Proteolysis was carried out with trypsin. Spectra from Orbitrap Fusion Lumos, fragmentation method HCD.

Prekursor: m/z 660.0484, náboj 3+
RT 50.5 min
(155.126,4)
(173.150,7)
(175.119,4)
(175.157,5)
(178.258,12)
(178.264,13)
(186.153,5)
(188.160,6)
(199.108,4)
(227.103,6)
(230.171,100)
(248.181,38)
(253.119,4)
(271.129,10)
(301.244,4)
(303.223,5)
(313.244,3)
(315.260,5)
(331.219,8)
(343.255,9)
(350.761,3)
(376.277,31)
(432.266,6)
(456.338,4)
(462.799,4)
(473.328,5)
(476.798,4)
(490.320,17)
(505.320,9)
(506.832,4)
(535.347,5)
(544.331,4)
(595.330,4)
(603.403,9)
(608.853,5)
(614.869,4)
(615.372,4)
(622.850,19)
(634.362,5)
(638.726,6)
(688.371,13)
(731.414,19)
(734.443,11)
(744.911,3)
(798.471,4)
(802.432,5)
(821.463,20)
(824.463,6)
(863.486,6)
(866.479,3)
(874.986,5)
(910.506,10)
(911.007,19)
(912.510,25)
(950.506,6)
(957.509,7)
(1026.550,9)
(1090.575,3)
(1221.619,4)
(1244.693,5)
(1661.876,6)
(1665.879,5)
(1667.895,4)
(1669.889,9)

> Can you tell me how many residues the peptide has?
10 residues long.

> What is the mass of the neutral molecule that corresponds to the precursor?
The m/z less the proton mass (1.00728), all multiplied by 3, is 1977.123 Da.

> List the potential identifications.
{"[TMT6plex]-TTYK[TMT6plex]YEMINK[TMT6plex]": 0.99}

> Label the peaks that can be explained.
{"whole tag": 230.171, "a1": 303.223, "b1": 331.219, "y1": 376.277, "b2": 432.266, "b4 2+": 476.798, "y2": 490.320, "b3": 595.330, "y3": 603.403, "b6 2+": 622.850, "b7 2+": 688.371, "y4": 734.443, "b8 2+": 744.911, "y9 2+": 824.463, "y5": 863.486, "y6": 1026.550, "b6": 1244.693}

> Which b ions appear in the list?
b1, b2, b3, b4, b6, b7 and b8.